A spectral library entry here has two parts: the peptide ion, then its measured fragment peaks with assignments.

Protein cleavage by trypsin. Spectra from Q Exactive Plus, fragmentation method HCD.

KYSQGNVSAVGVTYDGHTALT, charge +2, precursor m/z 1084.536
110.071/100 = imm H, 129.102/90, 175.119/32, 195.089/15 = int(GH), 292.167/18 = b2, 305.135/17, 323.145/22, 367.174/20 = int(GHTA), 379.200/16 = b3, 469.202/15
480.260/20, 486.229/26, 542.296/26 = y5, 564.289/15 = b5, 574.222/15, 581.300/17 = y6-H2O, 596.251/18, 599.315/29 = y6, 678.315/25 = b6, 746.312/21
749.393/22 = a7, 758.341/18, 759.372/20 = b7-H2O, 760.363/20 = b7-NH3, 777.386/52 = b7, 831.371/18, 859.390/36 = y8-H2O, 864.422/27 = b8, 882.420/19 = b17++, 902.401/22
911.438/17, 919.446/19, 930.424/15 = y19-NH3++, 932.925/22, 933.457/22, 935.450/43 = b9, 959.458/27 = b19-H2O++, 961.442/19, 968.952/26, 978.448/36 = y9
1011.477/18 = y20-H2O++, 1015.471/25, 1016.499/25 = b10-H2O, 1034.517/85 = b10, 1060.545/15, 1076.023/21 = precursor-NH3++, 1086.574/27, 1115.539/16, 1116.515/31 = y11-H2O, 1134.537/57 = y11
1190.609/42 = b12, 1233.597/26 = y12, 1272.622/23, 1291.647/33 = b13, 1304.635/21 = y13, 1328.569/17, 1355.636/24, 1373.657/19 = y14-H2O, 1391.669/50 = y14, 1569.713/23
1570.744/34, 1626.756/15 = b16, 1662.767/15, 1980.446/17
Certainty: almost certain